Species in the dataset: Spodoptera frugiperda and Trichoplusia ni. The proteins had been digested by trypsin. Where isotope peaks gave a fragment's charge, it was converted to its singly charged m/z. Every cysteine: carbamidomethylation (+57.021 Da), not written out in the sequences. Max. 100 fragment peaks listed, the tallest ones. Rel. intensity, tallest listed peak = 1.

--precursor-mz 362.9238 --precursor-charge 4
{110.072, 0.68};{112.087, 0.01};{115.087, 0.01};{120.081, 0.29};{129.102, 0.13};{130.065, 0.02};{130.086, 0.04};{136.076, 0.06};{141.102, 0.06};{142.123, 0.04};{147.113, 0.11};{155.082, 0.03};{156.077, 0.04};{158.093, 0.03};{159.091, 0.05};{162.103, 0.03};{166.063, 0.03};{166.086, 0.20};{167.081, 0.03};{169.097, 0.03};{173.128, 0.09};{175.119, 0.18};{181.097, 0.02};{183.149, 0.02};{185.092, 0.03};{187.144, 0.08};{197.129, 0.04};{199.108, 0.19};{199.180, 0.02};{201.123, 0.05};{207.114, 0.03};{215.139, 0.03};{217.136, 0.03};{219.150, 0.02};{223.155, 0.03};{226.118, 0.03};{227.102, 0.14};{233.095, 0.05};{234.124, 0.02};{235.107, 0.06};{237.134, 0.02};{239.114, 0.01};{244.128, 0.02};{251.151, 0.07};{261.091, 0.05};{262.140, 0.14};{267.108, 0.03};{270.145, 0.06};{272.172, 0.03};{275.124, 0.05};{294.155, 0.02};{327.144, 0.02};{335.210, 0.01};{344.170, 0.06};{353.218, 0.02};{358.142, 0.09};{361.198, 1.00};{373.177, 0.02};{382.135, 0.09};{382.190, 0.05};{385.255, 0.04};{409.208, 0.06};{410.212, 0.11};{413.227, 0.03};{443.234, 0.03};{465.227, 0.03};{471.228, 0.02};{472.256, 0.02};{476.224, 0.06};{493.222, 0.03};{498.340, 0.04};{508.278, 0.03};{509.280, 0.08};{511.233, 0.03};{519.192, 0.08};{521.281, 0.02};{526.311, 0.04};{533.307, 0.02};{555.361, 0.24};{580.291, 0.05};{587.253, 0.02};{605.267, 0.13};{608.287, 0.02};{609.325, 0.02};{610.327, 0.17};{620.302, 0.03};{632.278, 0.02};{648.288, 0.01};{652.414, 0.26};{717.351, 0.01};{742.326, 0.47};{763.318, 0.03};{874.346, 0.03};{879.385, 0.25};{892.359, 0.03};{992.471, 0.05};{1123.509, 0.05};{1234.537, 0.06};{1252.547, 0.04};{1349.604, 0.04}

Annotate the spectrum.
y(1)+ +R 175.12
y(2)+ +W 361.20
y(3)+ +D 476.22
y(4)+ +E 605.27
y(5)+ +H 742.33
y(6)+ +H 879.39
y(7)+ +L 992.47
y(8)+ +M 1123.51
y(9)+ +E 1252.55
y(10)+ +P 1349.60
b(2)+ +VP 197.13
y(1)-NH3+ 158.09
y(2)-NH3+ 344.17
y(4)-H2O+ 587.25
y(9)-H2O+ 1234.54
int(PE-CO) 199.11
int(LH-CO) 223.16
int(PE) 227.10
int(EM-CO) 233.10
int(HE-CO) 239.11
int(LH) 251.15
int(EM) 261.09
int(HE) 267.11
int(HH) 275.12
int(PEM) 358.14
int(HED) 382.14
int(MLH) 382.19
int(PEML) 471.23
int(EMLH) 511.23
int(HHED) 519.19
int(PEMLH) 608.29
immonium H 110.07
immonium R-NH3 112.09
immonium W 159.09

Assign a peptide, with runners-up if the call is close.
- VPEMLHHEDWR (99%)

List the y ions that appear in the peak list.
y1, y2, y3, y4, y5, y6, y7, y8, y9 and y10.

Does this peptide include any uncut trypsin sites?
It has none.